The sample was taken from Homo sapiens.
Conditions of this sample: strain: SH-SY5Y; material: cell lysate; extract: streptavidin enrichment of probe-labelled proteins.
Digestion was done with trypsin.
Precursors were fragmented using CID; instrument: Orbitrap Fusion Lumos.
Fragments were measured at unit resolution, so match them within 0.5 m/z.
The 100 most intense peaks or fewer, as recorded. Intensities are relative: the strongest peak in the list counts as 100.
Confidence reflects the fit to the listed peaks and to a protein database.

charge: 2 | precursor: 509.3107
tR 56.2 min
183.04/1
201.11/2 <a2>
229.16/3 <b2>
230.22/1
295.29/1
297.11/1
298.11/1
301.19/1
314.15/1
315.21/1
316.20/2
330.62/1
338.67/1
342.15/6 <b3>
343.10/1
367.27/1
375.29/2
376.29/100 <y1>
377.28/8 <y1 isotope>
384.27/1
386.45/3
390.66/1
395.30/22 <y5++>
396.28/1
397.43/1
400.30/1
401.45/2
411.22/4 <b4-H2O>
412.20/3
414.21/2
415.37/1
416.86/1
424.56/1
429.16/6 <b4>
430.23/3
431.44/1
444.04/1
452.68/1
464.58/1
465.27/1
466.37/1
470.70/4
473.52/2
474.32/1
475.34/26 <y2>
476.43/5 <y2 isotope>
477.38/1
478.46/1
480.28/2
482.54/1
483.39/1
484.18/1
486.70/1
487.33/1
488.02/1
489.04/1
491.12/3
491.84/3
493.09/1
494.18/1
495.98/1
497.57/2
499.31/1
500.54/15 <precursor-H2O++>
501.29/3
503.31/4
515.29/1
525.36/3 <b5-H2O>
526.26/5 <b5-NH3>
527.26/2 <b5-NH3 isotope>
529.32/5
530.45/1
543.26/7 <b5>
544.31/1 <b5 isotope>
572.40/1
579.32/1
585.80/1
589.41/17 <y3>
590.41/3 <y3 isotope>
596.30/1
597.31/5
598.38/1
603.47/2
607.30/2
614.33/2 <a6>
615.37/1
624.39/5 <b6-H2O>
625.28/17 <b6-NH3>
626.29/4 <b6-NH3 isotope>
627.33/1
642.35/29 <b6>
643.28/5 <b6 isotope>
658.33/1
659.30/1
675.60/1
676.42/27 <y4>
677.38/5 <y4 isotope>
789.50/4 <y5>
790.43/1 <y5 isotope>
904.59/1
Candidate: IDISNVK[+229.1629]
Confidence: 0.50
Competing matches: LDISNVK[+229.1629] (0.50)
Mass alone cannot separate the I and L versions.
Precursor neutral mass: 1016.607 Da